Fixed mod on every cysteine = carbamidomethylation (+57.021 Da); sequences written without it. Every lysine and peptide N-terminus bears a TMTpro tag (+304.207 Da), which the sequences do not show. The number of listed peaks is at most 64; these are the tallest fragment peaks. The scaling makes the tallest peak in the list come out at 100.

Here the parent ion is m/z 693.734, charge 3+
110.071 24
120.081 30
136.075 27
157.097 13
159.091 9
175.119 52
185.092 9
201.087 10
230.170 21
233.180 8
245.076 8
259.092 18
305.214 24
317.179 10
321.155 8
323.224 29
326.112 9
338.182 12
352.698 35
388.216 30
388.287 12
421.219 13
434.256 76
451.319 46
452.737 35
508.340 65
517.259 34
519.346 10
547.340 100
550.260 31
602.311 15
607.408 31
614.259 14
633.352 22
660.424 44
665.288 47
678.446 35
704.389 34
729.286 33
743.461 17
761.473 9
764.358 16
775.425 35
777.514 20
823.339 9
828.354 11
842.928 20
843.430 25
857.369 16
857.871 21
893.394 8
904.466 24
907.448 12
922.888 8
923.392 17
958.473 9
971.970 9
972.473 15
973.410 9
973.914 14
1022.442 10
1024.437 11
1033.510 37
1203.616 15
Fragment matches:
cleaved tag: 305.214
b1: 434.256
y1: 451.319
y2: 508.340
y3: 607.408
b3: 633.352
y4: 678.446
b4: 704.389
b5: 775.425
y5: 777.514
b6: 904.466
b7: 1033.510
b9: 1203.616
Likeliest peptide: EAQAAEELGVVAVGK (99%)
Modified residues: only the fixed ones | Formula: C79[13C]14H157N19[15N]4O29 | Calculated monoisotopic mass: 2078.1869 Da | Explained intensity: 31% | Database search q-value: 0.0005 | Order not fixed by the main ion series: A2-Q3, L8-G9

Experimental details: Taxonomy: Homo sapiens. Enzymatic digestion was performed using trypsin. For these measurements the instrument was Orbitrap Exploris 480 and fragmentation was done by HCD.